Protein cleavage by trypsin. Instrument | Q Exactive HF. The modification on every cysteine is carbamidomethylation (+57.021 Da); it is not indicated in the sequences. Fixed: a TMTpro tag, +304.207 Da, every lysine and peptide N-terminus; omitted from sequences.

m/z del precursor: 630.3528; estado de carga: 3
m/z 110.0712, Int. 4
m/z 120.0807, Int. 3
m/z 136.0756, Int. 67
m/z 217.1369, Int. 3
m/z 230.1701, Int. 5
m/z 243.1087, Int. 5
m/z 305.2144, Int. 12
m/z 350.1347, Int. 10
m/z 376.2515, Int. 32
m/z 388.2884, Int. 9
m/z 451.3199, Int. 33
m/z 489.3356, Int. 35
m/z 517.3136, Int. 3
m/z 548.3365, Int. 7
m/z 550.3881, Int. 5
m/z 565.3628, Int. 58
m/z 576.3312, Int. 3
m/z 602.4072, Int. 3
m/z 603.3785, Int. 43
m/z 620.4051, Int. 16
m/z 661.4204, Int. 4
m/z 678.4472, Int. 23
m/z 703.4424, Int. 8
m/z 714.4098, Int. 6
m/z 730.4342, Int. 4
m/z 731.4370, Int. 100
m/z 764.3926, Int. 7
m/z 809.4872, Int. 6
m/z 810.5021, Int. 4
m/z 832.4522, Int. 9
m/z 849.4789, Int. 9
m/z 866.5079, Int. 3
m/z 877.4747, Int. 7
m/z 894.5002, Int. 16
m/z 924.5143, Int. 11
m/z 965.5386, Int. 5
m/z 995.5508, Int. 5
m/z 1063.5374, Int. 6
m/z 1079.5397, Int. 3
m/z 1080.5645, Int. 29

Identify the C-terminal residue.
Lysine, symbol K.

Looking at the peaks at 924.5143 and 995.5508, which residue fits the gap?
The gap comes to 71.0365. The residue that fits is alanine (A), residue mass 71.0371.

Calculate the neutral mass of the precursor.
The value is 1888.037 Da, the product of (m/z − 1.00728) and 3.

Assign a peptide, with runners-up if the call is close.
{"AINQYADMLNK": "99%"}

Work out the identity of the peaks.
136.0756: immonium Y, 243.1087: internal NQ, 305.2144: whole tag, 350.1347: internal YAD, 376.2515: b1, 451.3199: y1, 489.3356: b2, 548.3365: y2-17, 565.3628: y2, 603.3785: b3, 661.4204: y3-17, 678.4472: y3, 703.4424: a4, 714.4098: b4-17, 731.4370: b4, 809.4872: y4, 866.5079: a5, 877.4747: b5-17, 894.5002: b5, 924.5143: y5, 965.5386: b6, 995.5508: y6, 1063.5374: b7-17, 1080.5645: b7

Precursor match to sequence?
Theoretical m/z = 630.3531, thus error = -0.4 ppm.

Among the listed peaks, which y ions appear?
y1, y2, y3, y4, y5 and y6.

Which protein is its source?
Dedicator of cyto-kinesis 1 (Dock1, A0ABK0LYE1), residues 1020 to 1030 (shared; other genes: 1).